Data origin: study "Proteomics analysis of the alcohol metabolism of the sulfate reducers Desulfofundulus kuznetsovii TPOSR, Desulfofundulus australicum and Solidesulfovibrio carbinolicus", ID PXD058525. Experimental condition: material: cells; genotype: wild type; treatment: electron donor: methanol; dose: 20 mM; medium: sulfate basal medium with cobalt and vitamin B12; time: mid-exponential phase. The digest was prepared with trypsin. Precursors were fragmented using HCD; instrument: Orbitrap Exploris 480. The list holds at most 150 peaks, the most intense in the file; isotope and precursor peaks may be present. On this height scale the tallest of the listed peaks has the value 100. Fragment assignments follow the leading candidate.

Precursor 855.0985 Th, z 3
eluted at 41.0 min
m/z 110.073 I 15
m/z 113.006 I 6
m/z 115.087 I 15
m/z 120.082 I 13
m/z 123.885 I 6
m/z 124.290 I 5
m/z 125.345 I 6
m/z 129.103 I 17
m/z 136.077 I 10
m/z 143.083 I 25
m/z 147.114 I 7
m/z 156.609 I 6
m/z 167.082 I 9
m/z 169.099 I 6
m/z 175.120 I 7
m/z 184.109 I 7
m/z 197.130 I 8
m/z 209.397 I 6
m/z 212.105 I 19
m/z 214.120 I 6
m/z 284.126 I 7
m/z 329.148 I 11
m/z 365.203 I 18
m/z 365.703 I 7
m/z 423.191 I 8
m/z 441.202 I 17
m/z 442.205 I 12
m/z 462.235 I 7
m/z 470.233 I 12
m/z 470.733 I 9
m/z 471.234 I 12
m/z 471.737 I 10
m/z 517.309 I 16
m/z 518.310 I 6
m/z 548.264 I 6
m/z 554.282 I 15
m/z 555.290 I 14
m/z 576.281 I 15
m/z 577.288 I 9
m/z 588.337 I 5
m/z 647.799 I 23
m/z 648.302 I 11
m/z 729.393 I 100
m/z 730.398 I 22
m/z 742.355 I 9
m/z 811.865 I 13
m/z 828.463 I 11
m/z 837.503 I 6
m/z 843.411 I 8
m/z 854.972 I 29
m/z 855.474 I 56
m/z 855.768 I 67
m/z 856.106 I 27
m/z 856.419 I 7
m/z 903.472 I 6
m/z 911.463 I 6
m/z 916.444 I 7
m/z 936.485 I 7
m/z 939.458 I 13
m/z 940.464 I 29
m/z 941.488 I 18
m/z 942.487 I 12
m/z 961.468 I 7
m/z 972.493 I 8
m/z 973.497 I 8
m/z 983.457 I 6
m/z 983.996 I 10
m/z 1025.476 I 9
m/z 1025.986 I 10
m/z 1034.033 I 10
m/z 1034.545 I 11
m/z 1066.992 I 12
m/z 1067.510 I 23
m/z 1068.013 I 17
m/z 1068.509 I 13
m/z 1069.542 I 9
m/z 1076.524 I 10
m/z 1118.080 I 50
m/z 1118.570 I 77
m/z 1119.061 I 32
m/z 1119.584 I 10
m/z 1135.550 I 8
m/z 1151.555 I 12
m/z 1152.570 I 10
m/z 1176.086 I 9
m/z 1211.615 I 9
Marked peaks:
- a2, 115.087
- imm. F, 120.082
- b2, 143.083
- y1, 175.120
- b3, 214.120
- int. ADP, 284.126
- b4, 329.148
- y7^2, 365.203
- y7^2 isotope, 365.703
- y5, 517.309
- y5 isotope, 518.310
- y7, 729.393
- y7 isotope, 730.398
- b15^2, 811.865
- y8, 828.463
- y18^2, 1034.033
- y19^2, 1069.542
- y20^2, 1118.080
Best hit: AAADPATFTRFDGWDLVPDTVAAR (0.90)
Modified residues: none | Elemental formula: C115H171N31O36 | Error: +9.1 ppm | Explained intensity: 27% | Bond coverage: 10 of 23 | Order not shown by the fragments: T7-D15, P18-D19, T20-A23